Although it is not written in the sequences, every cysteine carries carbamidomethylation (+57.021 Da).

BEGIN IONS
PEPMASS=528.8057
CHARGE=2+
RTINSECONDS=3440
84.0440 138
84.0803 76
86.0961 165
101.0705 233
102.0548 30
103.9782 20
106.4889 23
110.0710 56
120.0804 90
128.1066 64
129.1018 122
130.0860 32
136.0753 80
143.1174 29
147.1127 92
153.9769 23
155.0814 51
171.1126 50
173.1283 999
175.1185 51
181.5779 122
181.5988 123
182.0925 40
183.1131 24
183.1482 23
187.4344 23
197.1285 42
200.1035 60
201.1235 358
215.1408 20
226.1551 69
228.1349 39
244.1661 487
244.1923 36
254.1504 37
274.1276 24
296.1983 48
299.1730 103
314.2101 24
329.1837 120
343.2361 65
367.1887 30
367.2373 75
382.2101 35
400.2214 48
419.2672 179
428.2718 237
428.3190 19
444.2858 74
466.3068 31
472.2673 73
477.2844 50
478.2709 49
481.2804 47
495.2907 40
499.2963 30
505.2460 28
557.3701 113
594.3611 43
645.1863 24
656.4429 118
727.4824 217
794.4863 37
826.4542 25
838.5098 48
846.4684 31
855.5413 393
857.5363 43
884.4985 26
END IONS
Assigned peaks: 147.1127 = y1 +K, 244.1661 = y2 +P, 444.2858 = y4 +SI, 171.1126 = b2 +GL, 299.1730 = b3 +Q, 400.2214 = b4 +T, 129.1018 = y1-H2O, 130.0860 = y1-NH3, 226.1551 = y2-H2O, 382.2101 = b4-H2O, 143.1174 = a2, 84.0440 = imm Q-NH3, 84.0803 = imm K-NH3, 86.0961 = imm L/I, 101.0705 = imm Q
Putative peptide: GLQTNVSIPK
Probability correct: 0.98
Alternatives: none found
Molecular formula: C46H81N13O15
Explained intensity: 27%
Bond coverage: 6 of 9
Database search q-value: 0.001
From protein: Bridge-like lipid transfer protein family member 1 (BLTP1, Q2LD37)
Position in protein: 1719-1728
Protein's organism: Homo sapiens
Neutral mass: 1055.597 Da
Order taken from the database: G1-L2, N5-V6, S7-I8

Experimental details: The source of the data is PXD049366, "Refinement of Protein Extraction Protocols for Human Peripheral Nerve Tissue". The sample was prepared from Homo sapiens. Protein digestion was performed with trypsin. Measured on Orbitrap Eclipse (HCD).